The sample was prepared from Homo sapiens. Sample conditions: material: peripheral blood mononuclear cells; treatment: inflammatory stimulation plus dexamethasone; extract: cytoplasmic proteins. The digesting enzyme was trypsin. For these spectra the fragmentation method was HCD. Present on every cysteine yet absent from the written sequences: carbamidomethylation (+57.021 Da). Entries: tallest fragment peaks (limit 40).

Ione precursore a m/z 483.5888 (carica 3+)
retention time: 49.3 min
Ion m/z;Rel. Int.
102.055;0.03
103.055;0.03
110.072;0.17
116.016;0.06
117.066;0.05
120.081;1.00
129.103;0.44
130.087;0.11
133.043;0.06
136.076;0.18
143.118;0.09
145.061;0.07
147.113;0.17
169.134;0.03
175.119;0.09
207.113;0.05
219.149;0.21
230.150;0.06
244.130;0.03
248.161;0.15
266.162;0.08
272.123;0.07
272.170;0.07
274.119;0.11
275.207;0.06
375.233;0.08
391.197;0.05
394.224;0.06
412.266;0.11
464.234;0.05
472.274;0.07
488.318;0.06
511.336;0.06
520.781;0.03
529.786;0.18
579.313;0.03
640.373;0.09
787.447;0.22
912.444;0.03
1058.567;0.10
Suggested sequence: GSFVN[Deamidated]GVFEVHKK, very high
Modified residues: deamidation on N5
Monoisotopic mass: 1447.7460 Da
Error: -1.0 ppm
Protein match: Gamma-interferon-inducible protein 16 (IFI16, Q16666)
Fragment annotation:
120.081,imm F
129.103,y1-H2O
787.447,y6
529.786,y9 2+
110.072,imm H
147.113,y1
130.087,y1-NH3
274.119,b3-H2O
412.266,y3
1058.567,y9
640.373,y5
266.162,int. HK
145.061,b2
272.123,int. VN[Deamidated]G
472.274,y8 2+
275.207,y2
511.336,y4
394.224,y6 2+
391.197,b4
117.066,a2
102.055,imm E
579.313,y10 2+
520.781,y9-H2O 2+